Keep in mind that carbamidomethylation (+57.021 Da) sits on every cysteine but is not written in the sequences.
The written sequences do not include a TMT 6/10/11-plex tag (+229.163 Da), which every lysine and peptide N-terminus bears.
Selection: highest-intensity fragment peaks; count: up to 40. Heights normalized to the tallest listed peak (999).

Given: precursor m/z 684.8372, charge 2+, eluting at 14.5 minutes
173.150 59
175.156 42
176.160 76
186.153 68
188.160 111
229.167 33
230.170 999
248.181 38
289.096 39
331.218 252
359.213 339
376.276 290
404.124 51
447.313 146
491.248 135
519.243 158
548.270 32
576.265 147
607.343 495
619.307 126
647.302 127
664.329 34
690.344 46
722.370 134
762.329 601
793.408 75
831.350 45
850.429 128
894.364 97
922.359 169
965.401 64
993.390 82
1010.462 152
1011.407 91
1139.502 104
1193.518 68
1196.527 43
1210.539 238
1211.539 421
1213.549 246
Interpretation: ECGADCAK
Conf.: 0.99
PTMs: only the fixed ones
Mass error: +1.4 ppm
Matched intensity: 73%
Bond coverage: 7 of 7
Organism: Homo sapiens
Observed mass: 1367.660 Da
Ions assigned:
376.276: y(1)
447.313: y(2)
607.343: y(3)
722.370: y(4)
793.408: y(5)
850.429: y(6)
1010.462: y(7)
359.213: b(1)
519.243: b(2)
576.265: b(3)
647.302: b(4)
762.329: b(5)
922.359: b(6)
993.390: b(7)
331.218: a(1)
491.248: a(2)
548.270: a(3)
619.307: a(4)
894.364: a(6)
965.401: a(7)
289.096: CGA internal
404.124: CGAD internal
230.170: intact tag

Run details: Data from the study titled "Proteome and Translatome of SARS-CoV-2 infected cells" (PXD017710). Organism(s): Homo sapiens. Proteins were proteolysed with trypsin. The mass spectrometer used was Q Exactive HF, with HCD as the fragmentation method.